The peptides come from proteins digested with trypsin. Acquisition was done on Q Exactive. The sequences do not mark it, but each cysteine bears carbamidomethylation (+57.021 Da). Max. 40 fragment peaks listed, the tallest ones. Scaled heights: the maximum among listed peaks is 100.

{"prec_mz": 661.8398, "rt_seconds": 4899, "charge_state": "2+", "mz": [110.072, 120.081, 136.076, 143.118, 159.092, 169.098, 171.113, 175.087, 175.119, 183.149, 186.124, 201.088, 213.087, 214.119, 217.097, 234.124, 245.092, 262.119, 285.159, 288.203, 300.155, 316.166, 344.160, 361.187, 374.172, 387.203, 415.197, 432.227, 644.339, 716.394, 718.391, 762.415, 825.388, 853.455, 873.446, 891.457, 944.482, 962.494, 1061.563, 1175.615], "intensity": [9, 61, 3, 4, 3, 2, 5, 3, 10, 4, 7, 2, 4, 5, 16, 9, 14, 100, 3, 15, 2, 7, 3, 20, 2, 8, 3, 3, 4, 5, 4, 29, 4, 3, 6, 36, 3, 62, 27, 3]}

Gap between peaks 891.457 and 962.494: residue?
The difference is 71.037, which corresponds to alanine (A), residue mass 71.037.

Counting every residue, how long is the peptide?
Number of residues: 11.

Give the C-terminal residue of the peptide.
Arginine, symbol R.

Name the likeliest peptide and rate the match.
FNVAETPFELR
Probability correct: 0.99
Other candidates: none

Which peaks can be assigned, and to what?
imm(F) (120.08); int. VA-CO (143.12); int. VA (171.11); y(1) (175.12); int. NV-CO (186.12); int. AE (201.09); int. NV (214.12); a(2) (234.12); b(2)-NH3 (245.09); b(2) (262.12); y(2) (288.20); int. VAE (300.16); b(3)-NH3 (344.16); b(3) (361.19); int. PFE (374.17); b(4)-NH3 (415.20); b(4) (432.23); y(5)-NH3 (644.34); y(6) (762.42); y(7)-H2O (873.45); y(7) (891.46); y(8)-H2O (944.48); y(8) (962.49); y(9) (1061.56); y(10) (1175.62)

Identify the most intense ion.
That's b(2) at m/z 262.119, in other words the first 2 residues (FN), charge 1+.

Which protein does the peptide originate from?
TonB-dependent receptor (EHO51_18565, A0A3G8MAD8, Methylocystis rosea), residues 384 to 394.

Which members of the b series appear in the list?
b2, b3 and b4.

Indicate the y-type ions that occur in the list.
y1, y2, y6, y7, y8, y9 and y10.